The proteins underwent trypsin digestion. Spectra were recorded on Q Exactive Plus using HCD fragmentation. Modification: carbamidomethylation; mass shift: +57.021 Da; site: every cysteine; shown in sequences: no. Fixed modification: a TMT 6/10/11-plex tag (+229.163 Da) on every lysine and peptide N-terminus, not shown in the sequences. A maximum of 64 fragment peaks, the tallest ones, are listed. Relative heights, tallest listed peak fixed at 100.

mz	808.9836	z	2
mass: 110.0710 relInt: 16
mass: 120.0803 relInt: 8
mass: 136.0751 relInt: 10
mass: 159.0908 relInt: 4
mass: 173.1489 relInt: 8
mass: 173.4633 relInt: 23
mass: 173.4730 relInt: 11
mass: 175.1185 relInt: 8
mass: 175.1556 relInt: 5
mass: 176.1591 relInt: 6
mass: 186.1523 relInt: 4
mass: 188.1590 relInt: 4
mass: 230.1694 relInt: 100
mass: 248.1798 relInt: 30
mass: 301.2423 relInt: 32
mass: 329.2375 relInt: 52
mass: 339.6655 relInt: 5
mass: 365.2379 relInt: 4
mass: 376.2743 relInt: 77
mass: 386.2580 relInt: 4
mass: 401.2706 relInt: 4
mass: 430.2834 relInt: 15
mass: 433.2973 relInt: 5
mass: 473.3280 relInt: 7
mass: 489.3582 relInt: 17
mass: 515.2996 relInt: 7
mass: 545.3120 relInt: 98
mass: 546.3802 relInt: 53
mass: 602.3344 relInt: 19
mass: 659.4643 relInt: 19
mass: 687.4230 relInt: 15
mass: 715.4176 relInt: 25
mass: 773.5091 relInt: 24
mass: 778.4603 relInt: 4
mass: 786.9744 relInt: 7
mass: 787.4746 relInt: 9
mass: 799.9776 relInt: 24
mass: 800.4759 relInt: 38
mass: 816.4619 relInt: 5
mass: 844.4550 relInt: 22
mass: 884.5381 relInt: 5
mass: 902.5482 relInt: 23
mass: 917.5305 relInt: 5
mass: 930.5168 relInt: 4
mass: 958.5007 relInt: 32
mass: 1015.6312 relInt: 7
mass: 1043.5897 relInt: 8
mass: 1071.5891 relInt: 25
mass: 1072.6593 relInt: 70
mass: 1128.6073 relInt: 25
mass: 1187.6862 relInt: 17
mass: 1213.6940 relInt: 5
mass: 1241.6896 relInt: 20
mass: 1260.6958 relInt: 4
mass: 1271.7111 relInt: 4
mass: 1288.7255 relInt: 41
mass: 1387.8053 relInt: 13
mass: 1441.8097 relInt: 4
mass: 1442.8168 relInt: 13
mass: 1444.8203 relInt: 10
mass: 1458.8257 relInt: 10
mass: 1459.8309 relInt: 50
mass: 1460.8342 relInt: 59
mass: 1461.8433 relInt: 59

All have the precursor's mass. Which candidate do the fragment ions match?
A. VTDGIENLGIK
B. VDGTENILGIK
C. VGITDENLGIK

Option A. Tally of matched b and y ions: 20 for A, 12 for B and 15 for C.

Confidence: firm, 99%
Peak identities: 230.1694 cleaved tag, 301.2423 a1, 329.2375 b1, 376.2743 y1, 430.2834 b2, 489.3582 y2, 545.3120 b3, 546.3802 y3, 602.3344 b4, 659.4643 y4, 687.4230 a5, 715.4176 b5, 773.5091 y5, 799.9776 precursor-H2O²⁺, 800.4759 precursor-NH3²⁺, 816.4619 a6, 844.4550 b6, 884.5381 y6-H2O, 902.5482 y6, 958.5007 b7, 1015.6312 y7, 1043.5897 a8, 1071.5891 b8, 1072.6593 y8, 1128.6073 b9, 1187.6862 y9, 1213.6940 a10, 1241.6896 b10, 1271.7111 y10-NH3, 1288.7255 y10